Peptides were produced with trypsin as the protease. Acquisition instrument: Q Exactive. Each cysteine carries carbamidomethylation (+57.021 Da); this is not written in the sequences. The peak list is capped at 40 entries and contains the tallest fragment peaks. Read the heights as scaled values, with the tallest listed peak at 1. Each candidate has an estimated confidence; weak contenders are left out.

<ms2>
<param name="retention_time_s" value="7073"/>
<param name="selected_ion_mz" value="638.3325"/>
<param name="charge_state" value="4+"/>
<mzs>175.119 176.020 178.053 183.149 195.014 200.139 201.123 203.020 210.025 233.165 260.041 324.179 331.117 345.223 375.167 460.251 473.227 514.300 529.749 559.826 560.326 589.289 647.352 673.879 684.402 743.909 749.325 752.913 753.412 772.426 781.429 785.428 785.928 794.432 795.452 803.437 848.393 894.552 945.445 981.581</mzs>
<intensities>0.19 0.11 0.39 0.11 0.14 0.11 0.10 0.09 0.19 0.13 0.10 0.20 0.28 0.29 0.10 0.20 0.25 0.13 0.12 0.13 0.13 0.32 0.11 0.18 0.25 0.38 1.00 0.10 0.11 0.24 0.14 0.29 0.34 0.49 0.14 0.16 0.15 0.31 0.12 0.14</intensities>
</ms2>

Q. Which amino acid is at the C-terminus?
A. Arginine, i.e. R.

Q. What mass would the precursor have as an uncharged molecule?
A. A neutral mass of 2549.301 Da follows from (m/z − 1.00728) × 4.

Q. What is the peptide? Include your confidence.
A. NILRNALVSHLDGTTPVCEDIGR
Confidence in the match: firm, 99%

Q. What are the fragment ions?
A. 175.119 -> y1; 345.223 -> y3; 460.251 -> y4; 589.289 -> y5; 749.325 -> y6; 375.167 -> y6++; 848.393 -> y7; 945.445 -> y8; 473.227 -> y8++; 894.552 -> b8; 981.581 -> b9; 559.826 -> b10++; 673.879 -> b12++; 752.913 -> b14++; 803.437 -> b15++; 743.909 -> b14-H2O++; 794.432 -> b15-H2O++; 200.139 -> a2; 560.326 -> b10++ iso1; 753.412 -> b14++ iso1

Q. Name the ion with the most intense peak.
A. m/z: 749.325 | Ion: y6 | Description: the last 6 residues (CEDIGR), charge 1+

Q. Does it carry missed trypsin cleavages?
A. Yes; the enzyme missed 1, after R4.